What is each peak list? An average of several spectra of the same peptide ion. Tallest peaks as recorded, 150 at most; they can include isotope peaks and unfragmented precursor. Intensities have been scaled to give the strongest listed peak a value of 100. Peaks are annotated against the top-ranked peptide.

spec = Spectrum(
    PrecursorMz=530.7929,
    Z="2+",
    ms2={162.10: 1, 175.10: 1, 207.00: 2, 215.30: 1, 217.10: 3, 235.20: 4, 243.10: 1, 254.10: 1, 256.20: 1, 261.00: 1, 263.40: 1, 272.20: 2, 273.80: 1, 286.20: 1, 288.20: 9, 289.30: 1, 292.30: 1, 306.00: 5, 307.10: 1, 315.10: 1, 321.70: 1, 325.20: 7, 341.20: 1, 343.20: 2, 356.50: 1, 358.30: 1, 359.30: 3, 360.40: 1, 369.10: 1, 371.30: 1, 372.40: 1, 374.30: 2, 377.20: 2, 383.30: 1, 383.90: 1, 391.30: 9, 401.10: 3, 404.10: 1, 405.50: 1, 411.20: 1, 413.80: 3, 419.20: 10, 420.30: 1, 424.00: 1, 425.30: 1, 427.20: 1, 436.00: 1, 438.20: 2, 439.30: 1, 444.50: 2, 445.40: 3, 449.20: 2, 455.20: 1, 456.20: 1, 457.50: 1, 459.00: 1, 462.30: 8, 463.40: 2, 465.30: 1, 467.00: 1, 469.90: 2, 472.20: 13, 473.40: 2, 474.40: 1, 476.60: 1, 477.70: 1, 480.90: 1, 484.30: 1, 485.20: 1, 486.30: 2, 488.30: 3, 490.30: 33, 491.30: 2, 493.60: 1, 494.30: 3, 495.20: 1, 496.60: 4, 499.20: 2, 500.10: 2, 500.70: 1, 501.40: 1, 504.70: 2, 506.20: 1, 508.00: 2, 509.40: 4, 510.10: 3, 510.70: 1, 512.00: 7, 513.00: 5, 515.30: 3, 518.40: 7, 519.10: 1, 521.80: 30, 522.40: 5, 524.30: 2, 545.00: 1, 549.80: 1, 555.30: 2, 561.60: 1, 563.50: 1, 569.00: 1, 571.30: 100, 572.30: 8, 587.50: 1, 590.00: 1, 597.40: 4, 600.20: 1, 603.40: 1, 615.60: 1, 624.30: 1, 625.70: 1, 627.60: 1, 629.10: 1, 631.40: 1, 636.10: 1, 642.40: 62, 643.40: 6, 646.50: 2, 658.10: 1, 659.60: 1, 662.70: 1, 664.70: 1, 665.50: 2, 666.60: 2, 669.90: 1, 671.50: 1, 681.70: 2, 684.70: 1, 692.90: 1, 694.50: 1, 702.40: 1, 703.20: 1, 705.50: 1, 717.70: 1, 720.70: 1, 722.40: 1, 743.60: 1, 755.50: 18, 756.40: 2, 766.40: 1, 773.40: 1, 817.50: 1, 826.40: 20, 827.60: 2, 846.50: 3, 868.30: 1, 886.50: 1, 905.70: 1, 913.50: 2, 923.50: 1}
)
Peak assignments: [(288.20, "y2 +IR"), (359.30, "y3 +A"), (571.30, "y5 +PD"), (642.40, "y6 +A"), (755.50, "y7 +L"), (826.40, "y8 +A"), (413.80, "y8 2+"), (235.20, "b2 +FS"), (306.00, "b3 +A"), (419.20, "b4 +L"), (490.30, "b5 +A"), (217.10, "b2-H2O"), (472.20, "b5-H2O"), (391.30, "a4"), (462.30, "a5"), (521.80, "precursor-H2O 2+"), (360.40, "y3 isotope"), (420.30, "b4 isotope"), (473.40, "b5-H2O isotope"), (491.30, "b5 isotope"), (572.30, "y5 isotope"), (643.40, "y6 isotope"), (756.40, "y7 isotope"), (827.60, "y8 isotope")]
Call: FSALAPDAIR [99%]
Calculated mass: 1059.5713 Da | Intensity explained: 66% | Residues the ladder does not order: F1-S2, P6-D7, I9-R10

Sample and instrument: Biological source: Schizosaccharomyces pombe. Acquired with CID fragmentation. Fragment masses are of low resolution, good to about 0.5 m/z.